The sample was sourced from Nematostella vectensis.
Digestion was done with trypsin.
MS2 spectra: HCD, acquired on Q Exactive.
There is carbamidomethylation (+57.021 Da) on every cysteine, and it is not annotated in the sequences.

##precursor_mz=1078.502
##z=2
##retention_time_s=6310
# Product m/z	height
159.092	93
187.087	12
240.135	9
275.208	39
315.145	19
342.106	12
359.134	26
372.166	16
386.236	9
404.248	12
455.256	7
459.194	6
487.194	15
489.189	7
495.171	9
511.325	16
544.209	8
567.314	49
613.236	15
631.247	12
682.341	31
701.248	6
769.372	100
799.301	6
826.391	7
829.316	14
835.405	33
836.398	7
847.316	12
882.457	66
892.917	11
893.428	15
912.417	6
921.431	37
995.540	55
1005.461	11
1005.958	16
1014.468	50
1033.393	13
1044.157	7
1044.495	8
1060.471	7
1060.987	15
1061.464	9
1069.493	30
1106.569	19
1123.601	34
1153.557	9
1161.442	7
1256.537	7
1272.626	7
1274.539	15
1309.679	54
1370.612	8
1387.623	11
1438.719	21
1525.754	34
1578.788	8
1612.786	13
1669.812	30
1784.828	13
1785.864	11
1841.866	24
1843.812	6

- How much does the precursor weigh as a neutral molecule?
  2154.989 Da, the result of (m/z minus 1.00728) times 2.

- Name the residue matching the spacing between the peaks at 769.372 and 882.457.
  It works out to 113.085, which fits leucine or isoleucine (L/I) (residue mass 113.084).

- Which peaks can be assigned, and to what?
  m/z 275.21: y2
m/z 404.25: y3
m/z 567.31: y4
m/z 682.34: y5
m/z 769.37: y6
m/z 882.46: y7
m/z 995.54: y8
m/z 1123.60: y9
m/z 1309.68: y10
m/z 1438.72: y11
m/z 1525.75: y12
m/z 1612.79: y13
m/z 1669.81: y14
m/z 835.41: y14++
m/z 1784.83: y15
m/z 892.92: y15++
m/z 1841.87: y16
m/z 921.43: y16++
m/z 1014.47: y17++
m/z 315.15: b3
m/z 372.17: b4
m/z 487.19: b5
m/z 544.21: b6
m/z 631.25: b7
m/z 847.32: b9
m/z 1033.39: b10
m/z 1274.54: b12
m/z 1387.62: b13
m/z 386.24: y3-H2O
m/z 1106.57: y9-NH3
m/z 826.39: y14-H2O++
m/z 912.42: y16-H2O++
m/z 1005.96: y17-NH3++
m/z 613.24: b7-H2O
m/z 829.32: b9-H2O
m/z 1256.54: b12-H2O
m/z 1370.61: b13-NH3
m/z 1069.49: precursor-H2O++
m/z 359.13: int. WGD
m/z 495.17: int. SDYE
m/z 159.09: immonium W

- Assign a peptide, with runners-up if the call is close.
  #1 GAWGDGSSEWQLLSDYEKK, probability 99%

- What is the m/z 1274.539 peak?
  m/z 1274.539: b12, the first 12 residues (GAWGDGSSEWQL), charge 1+.